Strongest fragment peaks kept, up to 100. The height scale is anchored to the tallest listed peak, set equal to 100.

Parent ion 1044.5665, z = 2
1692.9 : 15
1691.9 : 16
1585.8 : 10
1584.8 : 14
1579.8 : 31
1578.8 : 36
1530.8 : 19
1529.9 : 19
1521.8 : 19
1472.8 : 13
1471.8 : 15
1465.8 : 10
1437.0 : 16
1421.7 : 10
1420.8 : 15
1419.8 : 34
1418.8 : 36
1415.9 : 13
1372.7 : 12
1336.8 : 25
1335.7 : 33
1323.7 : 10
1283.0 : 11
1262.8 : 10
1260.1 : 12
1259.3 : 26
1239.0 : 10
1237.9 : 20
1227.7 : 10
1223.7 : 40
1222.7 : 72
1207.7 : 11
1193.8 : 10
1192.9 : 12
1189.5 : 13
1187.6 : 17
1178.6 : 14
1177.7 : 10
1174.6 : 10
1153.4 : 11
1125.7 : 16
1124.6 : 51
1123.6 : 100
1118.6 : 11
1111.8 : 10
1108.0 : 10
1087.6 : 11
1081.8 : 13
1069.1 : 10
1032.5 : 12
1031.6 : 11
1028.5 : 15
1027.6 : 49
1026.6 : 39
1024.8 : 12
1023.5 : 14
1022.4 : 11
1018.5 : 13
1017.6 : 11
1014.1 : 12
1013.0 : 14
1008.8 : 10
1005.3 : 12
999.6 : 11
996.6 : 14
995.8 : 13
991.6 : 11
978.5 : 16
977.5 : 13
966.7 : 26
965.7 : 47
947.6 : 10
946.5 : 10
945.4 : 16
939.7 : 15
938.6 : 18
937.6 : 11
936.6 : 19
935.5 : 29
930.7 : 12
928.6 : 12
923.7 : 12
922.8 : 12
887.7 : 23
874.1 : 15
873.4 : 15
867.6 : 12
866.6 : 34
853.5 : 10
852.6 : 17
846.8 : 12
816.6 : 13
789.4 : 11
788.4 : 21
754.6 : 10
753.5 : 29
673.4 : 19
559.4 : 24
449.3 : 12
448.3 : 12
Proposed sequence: LALVLGGEIVSTFDNPSEVK
Assignment confidence: 0.99
Formula: C94H154N22O31
Bonds covered: 10 of 19
Protein's organism: Chlamydomonas reinhardtii
Observed mass: 2087.118 Da
Ions assigned: y(5)+ = 559.4, y(6)+ = 673.4, b(8)+ = 753.5, b(8)+ isotope = 754.6, y(7)+ = 788.4, y(7)+ isotope = 789.4, b(9)+ = 866.6, b(9)+ isotope = 867.6, y(8)+ = 935.5, y(8)+ isotope = 936.6, b(10)-H2O+ = 947.6, b(10)+ = 965.7, b(10)+ isotope = 966.7, y(10)+ = 1123.6, y(10)+ isotope = 1124.6, y(11)+ = 1222.7, y(11)+ isotope = 1223.7, y(12)+ = 1335.7, y(12)+ isotope = 1336.8, b(14)+ = 1415.9, y(14)+ = 1521.8, b(15)+ = 1529.9, b(15)+ isotope = 1530.8, y(15)+ = 1578.8, y(15)+ isotope = 1579.8, y(16)+ = 1691.9, y(16)+ isotope = 1692.9

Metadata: The sample was obtained from Chlamydomonas reinhardtii. Experimental condition: run type: fraction series; material: whole cells; fraction: 50. The sample was digested using trypsin. MS2 fragmentation method: CID. Fragment masses are of low resolution, good to about 0.5 m/z.